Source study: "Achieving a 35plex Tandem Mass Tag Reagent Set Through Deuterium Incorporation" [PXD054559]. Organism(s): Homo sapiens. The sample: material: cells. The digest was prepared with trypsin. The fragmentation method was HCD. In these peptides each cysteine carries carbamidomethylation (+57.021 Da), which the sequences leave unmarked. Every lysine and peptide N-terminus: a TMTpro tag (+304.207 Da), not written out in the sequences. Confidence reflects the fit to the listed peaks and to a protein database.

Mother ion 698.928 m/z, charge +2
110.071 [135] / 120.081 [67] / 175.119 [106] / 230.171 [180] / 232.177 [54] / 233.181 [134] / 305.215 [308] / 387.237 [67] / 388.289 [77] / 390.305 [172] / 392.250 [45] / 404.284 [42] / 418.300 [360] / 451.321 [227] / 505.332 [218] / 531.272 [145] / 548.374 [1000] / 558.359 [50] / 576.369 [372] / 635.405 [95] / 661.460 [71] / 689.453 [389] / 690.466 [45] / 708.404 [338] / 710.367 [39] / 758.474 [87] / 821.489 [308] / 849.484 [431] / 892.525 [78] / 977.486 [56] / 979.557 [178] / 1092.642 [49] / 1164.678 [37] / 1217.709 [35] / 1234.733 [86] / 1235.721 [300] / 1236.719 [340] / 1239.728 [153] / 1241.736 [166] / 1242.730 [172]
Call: LSALCPK, probability 0.99
Elemental formula: C50[13C]14H111N11[15N]4O16S
Theoretical neutral mass: 1395.8405 Da
Bond coverage: 6 of 6
Protein match: MORC family CW-type zinc finger protein 3 (MORC3, Q14149)
Taxon: Homo sapiens
Neutral mass: 1395.841 Da
Peak annotations:
110.071 [135] = n/a / 120.081 [67] = n/a / 175.119 [106] = n/a / 230.171 [180] = n/a / 232.177 [54] = n/a / 233.181 [134] = n/a / 305.215 [308] = whole tag / 387.237 [67] = n/a / 388.289 [77] = n/a / 390.305 [172] = a1 / 392.250 [45] = n/a / 404.284 [42] = n/a / 418.300 [360] = b1 / 451.321 [227] = y1 / 505.332 [218] = b2 / 531.272 [145] = n/a / 548.374 [1000] = y2 / 558.359 [50] = b3-H2O / 576.369 [372] = b3 / 635.405 [95] = n/a / 661.460 [71] = a4 / 689.453 [389] = b4 / 690.466 [45] = n/a / 708.404 [338] = y3 / 710.367 [39] = n/a / 758.474 [87] = n/a / 821.489 [308] = y4 / 849.484 [431] = b5 / 892.525 [78] = y5 / 977.486 [56] = n/a / 979.557 [178] = y6 / 1092.642 [49] = n/a / 1164.678 [37] = n/a / 1217.709 [35] = n/a / 1234.733 [86] = n/a / 1235.721 [300] = n/a / 1236.719 [340] = n/a / 1239.728 [153] = n/a / 1241.736 [166] = n/a / 1242.730 [172] = n/a